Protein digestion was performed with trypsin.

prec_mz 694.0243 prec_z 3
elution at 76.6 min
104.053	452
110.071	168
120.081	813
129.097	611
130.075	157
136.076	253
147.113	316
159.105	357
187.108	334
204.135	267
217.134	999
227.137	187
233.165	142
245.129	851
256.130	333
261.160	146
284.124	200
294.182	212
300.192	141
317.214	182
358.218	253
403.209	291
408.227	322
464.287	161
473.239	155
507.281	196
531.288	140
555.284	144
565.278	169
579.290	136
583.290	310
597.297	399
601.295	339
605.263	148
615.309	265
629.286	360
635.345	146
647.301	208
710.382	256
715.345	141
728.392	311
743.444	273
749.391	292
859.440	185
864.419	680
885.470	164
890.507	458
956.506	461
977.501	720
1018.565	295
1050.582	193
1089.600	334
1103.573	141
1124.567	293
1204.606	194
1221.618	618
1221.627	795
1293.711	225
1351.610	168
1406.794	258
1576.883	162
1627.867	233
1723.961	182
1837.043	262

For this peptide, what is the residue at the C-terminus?
It is lysine (K).

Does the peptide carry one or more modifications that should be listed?
No, none.

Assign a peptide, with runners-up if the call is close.
* AGGSAASLIMPFLDNQVNFK (99%)

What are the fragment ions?
M immonium	104.053
F immonium	120.081
y1	147.113
y2	294.182
int. LIM	358.218
y3	408.227
int. PFLD	473.239
b8-H2O	597.297
b8	615.309
y5	635.345
b9-H2O	710.382
int. PFLDNQ	715.345
b9	728.392
y6	749.391
b10	859.440
y7	864.419
y8	977.501
b12	1103.573
y9	1124.567
y10-NH3	1204.606
y10	1221.627

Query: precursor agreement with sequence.
Calculated m/z 694.0226 implies an error of +2.5 ppm.

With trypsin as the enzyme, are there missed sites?
Missed cleavages: none.

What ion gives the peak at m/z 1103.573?
m/z 1103.573 is identified as b12, representing the first 12 residues (AGGSAASLIMPF), charge 1+.

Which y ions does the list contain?
y1, y2, y3, y5, y6, y7, y8, y9 and y10.